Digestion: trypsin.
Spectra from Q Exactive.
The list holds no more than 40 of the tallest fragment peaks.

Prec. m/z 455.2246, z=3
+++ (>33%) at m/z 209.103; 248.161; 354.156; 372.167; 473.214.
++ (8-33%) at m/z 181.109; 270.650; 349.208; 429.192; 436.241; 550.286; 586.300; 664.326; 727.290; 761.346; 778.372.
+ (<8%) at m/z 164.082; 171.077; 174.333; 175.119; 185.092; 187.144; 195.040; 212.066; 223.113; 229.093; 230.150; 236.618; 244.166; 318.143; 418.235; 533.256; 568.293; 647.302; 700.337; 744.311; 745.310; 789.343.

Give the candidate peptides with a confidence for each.
1. HAYTLNNNSTTK [99%]

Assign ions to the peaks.
b2 (209.10) | b4 (473.21) | b3-H2O (354.16) | b3 (372.17) | y2 (248.16) | y4 (436.24) | y7 (778.37) | y6 (664.33) | a2 (181.11) | y5 (550.29) | y3 (349.21) | b5 (586.30) | y7-NH3 (761.35) | b6 (700.34) | y2-H2O (230.15) | b5-H2O (568.29) | int. NN (229.09) | y6-NH3 (647.30) | y4-H2O (418.24) | y5-NH3 (533.26)

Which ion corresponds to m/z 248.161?
m/z 248.161 is identified as y2, representing the last 2 residues (TK), charge 1+.